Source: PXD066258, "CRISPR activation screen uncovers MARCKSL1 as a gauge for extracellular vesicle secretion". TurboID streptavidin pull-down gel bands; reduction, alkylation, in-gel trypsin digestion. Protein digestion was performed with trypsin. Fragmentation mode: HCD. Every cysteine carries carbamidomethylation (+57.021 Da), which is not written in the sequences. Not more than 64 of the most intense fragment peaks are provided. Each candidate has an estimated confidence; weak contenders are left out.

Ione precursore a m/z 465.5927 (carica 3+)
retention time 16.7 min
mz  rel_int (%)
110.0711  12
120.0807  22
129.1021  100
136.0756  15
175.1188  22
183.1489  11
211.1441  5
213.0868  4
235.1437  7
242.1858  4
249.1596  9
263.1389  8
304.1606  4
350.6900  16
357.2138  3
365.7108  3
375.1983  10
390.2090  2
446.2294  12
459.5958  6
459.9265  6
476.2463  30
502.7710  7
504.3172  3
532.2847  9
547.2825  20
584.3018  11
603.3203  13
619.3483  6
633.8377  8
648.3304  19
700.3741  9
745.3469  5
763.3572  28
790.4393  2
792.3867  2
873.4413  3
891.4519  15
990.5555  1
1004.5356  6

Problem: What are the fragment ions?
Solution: 136.0756 imm(Y), 175.1188 y1, 211.1441 b2-NH3, 235.1437 int(VY-CO), 242.1858 int(LK), 263.1389 int(VY), 304.1606 y2, 357.2138 int(LKD), 365.7108 b6-NH3++, 375.1983 y3, 446.2294 y8++, 476.2463 y4, 502.7710 y9++, 504.3172 b4, 547.2825 y5, 584.3018 y10++, 633.8377 y11++, 648.3304 y6, 745.3469 y7-H2O, 763.3572 y7, 873.4413 y8-H2O, 891.4519 y8, 1004.5356 y9

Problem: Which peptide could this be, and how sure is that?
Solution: KVYLKDTATAER
Match probability: 99%